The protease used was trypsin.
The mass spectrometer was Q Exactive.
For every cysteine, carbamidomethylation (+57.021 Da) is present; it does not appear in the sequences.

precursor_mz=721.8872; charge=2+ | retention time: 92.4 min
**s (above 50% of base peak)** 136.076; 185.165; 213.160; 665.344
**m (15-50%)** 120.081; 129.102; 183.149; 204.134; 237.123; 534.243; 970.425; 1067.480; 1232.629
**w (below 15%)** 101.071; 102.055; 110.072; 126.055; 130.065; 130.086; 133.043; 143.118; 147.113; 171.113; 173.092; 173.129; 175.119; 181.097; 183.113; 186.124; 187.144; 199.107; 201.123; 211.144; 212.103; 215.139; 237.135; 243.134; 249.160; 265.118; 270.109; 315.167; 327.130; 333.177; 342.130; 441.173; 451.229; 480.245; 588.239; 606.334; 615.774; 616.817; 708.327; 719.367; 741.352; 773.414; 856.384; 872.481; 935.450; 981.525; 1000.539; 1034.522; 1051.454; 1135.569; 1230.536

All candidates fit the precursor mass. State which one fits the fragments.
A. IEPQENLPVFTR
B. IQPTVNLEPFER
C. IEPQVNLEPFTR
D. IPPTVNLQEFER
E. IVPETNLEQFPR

Candidate D, IPPTVNLQEFER. Match counts for b and y ions: 3 for A, 3 for B, 3 for C, 10 for D and 3 for E.

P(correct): 0.99
Fragment matches: 101.07 = Imm-Q; 102.06 = Imm-E; 120.08 = Imm-F; 175.12 = y1; 183.15 = a2; 211.14 = b2; 315.17 = internal-TVN; 451.23 = y3; 616.82 = y10^2; 665.34 = y11^2; 708.33 = y5; 935.45 = y7; 1034.52 = y8; 1135.57 = y9; 1232.63 = y10
Probable co-eluting peptide: VLYPNDNFFEGK, charge 2, m/z 721.85; its peaks: 147.11 = y1; 204.13 = y2; 213.16 = b2; 333.18 = y3; 480.25 = y4; 741.35 = y6; 856.38 = y7; 970.43 = y8; 1067.48 = y9; 1230.54 = y10